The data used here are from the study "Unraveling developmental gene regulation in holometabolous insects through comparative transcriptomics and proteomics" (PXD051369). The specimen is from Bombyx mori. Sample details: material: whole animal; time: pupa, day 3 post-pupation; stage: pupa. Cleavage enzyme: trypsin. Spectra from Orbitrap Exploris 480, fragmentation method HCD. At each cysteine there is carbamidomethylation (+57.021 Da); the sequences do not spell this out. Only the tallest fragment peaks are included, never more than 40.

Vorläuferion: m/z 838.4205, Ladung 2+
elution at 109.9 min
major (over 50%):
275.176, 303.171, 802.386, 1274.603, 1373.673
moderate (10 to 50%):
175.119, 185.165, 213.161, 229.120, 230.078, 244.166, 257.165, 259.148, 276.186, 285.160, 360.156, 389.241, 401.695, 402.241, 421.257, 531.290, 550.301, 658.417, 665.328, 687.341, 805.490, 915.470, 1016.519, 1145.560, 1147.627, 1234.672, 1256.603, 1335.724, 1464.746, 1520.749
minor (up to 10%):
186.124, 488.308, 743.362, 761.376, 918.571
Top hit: [+42.0106]-LFVEETIHDEFVR, probability 85%
Modifications: acetylation on the N-terminus
Error: +0.7 ppm
Matched intensity: 69%
Protein's organism: Bombyx mori
Ions assigned: y1 (175.119); internal VE (229.120); a2 (275.176); b2-H2O (285.160); b2 (303.171); y6 2+ (401.695); b3 (402.241); y3 (421.257); y4 (550.301); y5 (665.328); y11 2+ (687.341); b6-H2O (743.362); b6 (761.376); y6 (802.386); y7 (915.470); y8 (1016.519); y9 (1145.560); y10-H2O (1256.603); y10 (1274.603); y11 (1373.673); y12 (1520.749)